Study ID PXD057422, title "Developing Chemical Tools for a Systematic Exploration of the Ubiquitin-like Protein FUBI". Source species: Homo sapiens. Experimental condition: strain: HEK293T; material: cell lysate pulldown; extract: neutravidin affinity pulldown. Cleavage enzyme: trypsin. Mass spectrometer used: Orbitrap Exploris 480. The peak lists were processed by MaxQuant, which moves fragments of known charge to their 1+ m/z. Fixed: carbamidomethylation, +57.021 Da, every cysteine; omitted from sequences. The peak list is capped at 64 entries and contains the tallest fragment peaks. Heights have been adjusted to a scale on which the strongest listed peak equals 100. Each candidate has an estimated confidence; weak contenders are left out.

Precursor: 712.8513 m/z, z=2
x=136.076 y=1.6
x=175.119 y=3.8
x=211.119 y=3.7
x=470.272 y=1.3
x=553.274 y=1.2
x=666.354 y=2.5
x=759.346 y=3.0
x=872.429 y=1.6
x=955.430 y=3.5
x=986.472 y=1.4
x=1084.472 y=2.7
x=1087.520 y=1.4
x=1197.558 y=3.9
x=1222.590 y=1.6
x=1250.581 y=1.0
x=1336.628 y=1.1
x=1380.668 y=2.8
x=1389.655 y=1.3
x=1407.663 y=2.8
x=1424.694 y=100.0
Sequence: ARLECEINTYR (secure, 99%)
Modifications: only the fixed ones
Formula: C59H97N19O20S
Error: +0.2 ppm
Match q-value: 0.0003
Order not fixed by the main ion series: A1-R2, C5-E6
Interpreted peaks: 136.076 [Imm-Y], 175.119 [y1], 211.119 [b2-17], 470.272 [b4], 553.274 [y4], 666.354 [y5], 759.346 [b6], 872.429 [b7], 955.430 [y7], 986.472 [b8], 1084.472 [y8], 1087.520 [b9], 1197.558 [y9], 1222.590 [a10], 1250.581 [b10], 1336.628 [y10-17], 1424.694 [parent]